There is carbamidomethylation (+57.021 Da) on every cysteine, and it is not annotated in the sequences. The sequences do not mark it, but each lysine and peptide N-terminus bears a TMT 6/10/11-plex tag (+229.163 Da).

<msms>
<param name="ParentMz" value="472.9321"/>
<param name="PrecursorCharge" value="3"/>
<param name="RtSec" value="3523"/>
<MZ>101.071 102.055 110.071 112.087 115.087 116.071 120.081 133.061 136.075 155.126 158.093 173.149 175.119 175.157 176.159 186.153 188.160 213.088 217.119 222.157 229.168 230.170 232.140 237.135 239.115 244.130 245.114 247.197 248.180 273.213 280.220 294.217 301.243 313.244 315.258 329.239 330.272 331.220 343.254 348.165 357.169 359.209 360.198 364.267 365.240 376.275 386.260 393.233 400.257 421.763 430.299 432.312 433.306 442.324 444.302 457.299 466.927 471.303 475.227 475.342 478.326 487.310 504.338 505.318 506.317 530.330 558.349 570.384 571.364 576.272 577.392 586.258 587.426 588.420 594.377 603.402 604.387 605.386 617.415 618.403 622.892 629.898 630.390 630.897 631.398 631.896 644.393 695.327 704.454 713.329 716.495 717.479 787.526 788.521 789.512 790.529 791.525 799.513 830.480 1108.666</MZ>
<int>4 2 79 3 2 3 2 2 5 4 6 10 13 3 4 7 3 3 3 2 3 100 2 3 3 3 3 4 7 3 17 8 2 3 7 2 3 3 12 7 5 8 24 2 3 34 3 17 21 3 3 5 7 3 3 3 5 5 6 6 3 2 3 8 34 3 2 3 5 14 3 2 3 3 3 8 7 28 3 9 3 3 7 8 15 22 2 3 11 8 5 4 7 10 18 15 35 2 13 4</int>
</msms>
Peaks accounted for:
* 101.071 = imm Q
* 110.071 = imm H
* 112.087 = imm R-NH3
* 136.075 = imm Y
* 158.093 = y1-NH3
* 175.119 = y1
* 230.170 = intact tag
* 232.140 = y2
* 348.165 = y6-H2O(2+)
* 357.169 = y6(2+)
* 360.198 = y3
* 365.240 = a1
* 393.233 = b1
* 466.927 = precursor-H2O(3+)
* 475.227 = y4
* 478.326 = a2
* 506.317 = b2
* 576.272 = y5
* 577.392 = a3
* 605.386 = b3
* 695.327 = y6-H2O
* 704.454 = b4
* 713.329 = y6
Assignment: YLVVHTDQGR, very high, 99%
Modifications: only the fixed ones; Calculated monoisotopic mass: 1415.7724 Da; Share of listed intensity explained: 45%; Bond coverage: 9 of 9; Source protein: Jacalin-type lectin domain-containing protein (A0A3Q2I8J7); Position in protein: 144-153; Stretches of unproven order: none

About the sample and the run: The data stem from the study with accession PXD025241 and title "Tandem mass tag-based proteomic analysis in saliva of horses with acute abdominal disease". The specimen is from Equus caballus. Sample conditions: material: saliva; mixed conditions: acute abdominal disease and healthy horses with pooled internal standard. The proteins had been digested by trypsin. Which instrument? Q Exactive Plus.